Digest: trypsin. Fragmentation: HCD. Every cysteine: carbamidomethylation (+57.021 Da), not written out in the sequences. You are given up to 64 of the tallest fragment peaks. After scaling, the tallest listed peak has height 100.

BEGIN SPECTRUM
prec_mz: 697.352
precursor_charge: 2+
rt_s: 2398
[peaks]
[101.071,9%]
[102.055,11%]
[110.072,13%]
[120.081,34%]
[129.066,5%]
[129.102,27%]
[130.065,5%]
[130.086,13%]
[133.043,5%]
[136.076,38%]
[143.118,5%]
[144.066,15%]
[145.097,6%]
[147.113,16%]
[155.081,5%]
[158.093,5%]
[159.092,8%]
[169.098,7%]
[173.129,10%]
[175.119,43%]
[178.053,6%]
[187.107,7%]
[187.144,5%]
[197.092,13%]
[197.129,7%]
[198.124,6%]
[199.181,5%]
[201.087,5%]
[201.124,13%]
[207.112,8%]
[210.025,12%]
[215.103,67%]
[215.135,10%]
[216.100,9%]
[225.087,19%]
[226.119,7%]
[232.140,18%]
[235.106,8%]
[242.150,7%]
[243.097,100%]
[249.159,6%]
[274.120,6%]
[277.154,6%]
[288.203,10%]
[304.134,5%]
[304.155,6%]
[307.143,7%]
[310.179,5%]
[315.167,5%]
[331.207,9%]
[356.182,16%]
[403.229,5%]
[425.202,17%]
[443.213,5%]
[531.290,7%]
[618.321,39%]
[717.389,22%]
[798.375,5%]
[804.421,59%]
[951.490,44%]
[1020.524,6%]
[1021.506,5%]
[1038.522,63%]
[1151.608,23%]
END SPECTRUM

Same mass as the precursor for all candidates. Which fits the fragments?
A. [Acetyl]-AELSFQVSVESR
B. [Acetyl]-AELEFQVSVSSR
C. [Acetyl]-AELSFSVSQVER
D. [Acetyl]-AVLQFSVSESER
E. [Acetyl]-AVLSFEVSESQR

Select C ([Acetyl]-AELSFSVSQVER).

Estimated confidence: very strong
Ion assignments:
mz,ion
101.071,Q immonium
102.055,E immonium
120.081,F immonium
158.093,y1-NH3
169.098,internal SV-H2O
173.129,internal LS-CO
175.119,y1
187.107,internal SV
201.124,internal LS
207.112,internal SF-CO
215.103,a2
216.100,internal SQ
225.087,b2-H2O
235.106,internal SF
243.097,b2
315.167,internal VSQ
356.182,b3
403.229,y3
425.202,b4-H2O
443.213,b4
531.290,y4
618.321,y5
717.389,y6
804.421,y7
951.490,y8
1038.522,y9
1151.608,y10